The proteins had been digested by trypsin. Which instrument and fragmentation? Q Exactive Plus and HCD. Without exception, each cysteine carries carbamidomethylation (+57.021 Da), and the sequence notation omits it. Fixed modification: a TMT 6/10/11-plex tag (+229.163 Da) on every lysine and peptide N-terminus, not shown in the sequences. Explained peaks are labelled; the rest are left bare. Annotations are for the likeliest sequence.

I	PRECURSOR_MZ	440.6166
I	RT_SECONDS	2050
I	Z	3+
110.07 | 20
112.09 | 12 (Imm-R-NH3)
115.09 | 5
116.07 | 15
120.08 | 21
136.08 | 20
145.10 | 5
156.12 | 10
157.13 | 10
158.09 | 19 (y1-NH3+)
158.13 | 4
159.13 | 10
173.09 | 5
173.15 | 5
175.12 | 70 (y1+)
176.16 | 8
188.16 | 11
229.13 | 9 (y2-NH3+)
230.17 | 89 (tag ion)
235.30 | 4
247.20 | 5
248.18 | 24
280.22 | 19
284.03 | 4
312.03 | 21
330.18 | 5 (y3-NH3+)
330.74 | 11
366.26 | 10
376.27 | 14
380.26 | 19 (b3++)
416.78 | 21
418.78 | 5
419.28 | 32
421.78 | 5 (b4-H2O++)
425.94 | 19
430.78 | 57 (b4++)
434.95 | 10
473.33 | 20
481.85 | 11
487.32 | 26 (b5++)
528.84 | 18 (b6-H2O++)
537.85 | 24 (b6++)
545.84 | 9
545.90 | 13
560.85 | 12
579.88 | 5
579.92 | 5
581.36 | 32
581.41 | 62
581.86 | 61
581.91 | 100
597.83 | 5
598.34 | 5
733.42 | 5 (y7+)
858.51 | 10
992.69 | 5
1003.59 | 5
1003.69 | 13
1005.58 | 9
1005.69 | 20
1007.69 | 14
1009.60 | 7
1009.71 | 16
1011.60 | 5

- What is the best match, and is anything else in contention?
  KTATITAR (99%)

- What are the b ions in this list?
  b3, b4, b5 and b6.